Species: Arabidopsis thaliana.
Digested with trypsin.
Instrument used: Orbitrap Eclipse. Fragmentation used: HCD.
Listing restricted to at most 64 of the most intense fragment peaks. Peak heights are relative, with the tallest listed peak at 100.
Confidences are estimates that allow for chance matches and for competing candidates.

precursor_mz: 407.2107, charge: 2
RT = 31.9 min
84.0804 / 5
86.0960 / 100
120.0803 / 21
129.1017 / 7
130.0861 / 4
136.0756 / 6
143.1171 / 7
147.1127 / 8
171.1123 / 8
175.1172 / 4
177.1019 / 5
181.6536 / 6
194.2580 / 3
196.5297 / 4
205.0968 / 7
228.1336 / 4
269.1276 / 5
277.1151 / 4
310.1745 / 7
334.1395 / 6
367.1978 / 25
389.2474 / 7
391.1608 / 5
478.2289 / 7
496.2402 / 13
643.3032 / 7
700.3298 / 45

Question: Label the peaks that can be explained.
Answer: {"147.11": "y(1)+ +K", "310.17": "y(2)+ +Y", "367.20": "y(3)+ +G", "496.24": "y(4)+ +E", "643.30": "y(5)+ +F", "700.33": "y(6)+ +G", "171.11": "b(2)+ +LG", "129.10": "y(1)-H2O+", "130.09": "y(1)-NH3+", "478.23": "y(4)-H2O+", "143.12": "a(2)+", "177.10": "int. GF-CO", "205.10": "int. GF", "334.14": "int. GFE", "391.16": "int. GFEG", "84.08": "imm. K-NH3", "86.10": "imm. L/I", "120.08": "imm. F", "136.08": "imm. Y"}

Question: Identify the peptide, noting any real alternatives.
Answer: LGFEGYK [almost certain, 99%]

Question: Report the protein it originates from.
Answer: Glutamate decarboxylase 2 (GAD2, Q42472), residues 334 to 340 (other genes whose proteins hold it: 4).

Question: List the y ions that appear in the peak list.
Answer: y1, y2, y3, y4, y5 and y6.